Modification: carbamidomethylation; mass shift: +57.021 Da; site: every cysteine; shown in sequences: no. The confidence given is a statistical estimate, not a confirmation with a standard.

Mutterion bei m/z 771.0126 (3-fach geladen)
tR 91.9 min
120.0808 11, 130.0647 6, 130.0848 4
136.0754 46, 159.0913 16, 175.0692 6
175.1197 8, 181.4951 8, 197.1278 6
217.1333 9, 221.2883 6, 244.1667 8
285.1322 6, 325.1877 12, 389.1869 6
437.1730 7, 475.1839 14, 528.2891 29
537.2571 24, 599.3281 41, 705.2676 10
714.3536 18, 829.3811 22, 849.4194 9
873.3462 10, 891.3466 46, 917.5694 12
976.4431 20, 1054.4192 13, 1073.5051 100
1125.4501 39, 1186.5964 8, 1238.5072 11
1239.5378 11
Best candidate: HFSDMSWYALPFDDAPGQAR (firm, 99%)
Calculated monoisotopic mass: 2310.0164 Da; Mass error: -0.2 ppm; Bond coverage: 12 of 19; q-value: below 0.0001; Protein: Apicoplast-associated thioredoxin family protein Atrx1 (TGME49_312110, S8EUK3)
Fragment ions:
120.0808 11 imm(F), 130.0647 6 ?, 130.0848 4 ?
136.0754 46 imm(Y), 159.0913 16 imm(W), 175.0692 6 ?
175.1197 8 y1+, 181.4951 8 ?, 197.1278 6 ?
217.1333 9 ?, 221.2883 6 ?, 244.1667 8 ?
285.1322 6 b2+, 325.1877 12 ?, 389.1869 6 ?
437.1730 7 b7-H2O++, 475.1839 14 internal PFDD, 528.2891 29 y5+
537.2571 24 y10++, 599.3281 41 y6+, 705.2676 10 b6+
714.3536 18 y7+, 829.3811 22 y8+, 849.4194 9 ?
873.3462 10 b7-H2O+, 891.3466 46 b7+, 917.5694 12 ?
976.4431 20 y9+, 1054.4192 13 b8+, 1073.5051 100 y10+
1125.4501 39 b9+, 1186.5964 8 y11+, 1238.5072 11 ?
1239.5378 11 ?

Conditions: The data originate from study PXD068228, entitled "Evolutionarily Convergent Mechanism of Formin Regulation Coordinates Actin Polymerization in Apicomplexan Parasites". The sample under study is from Toxoplasma gondii ME49. Conditions of this sample: strain: ME49; extract: in-gel tryptic digest. Digest: trypsin. Spectra were acquired on Orbitrap Eclipse.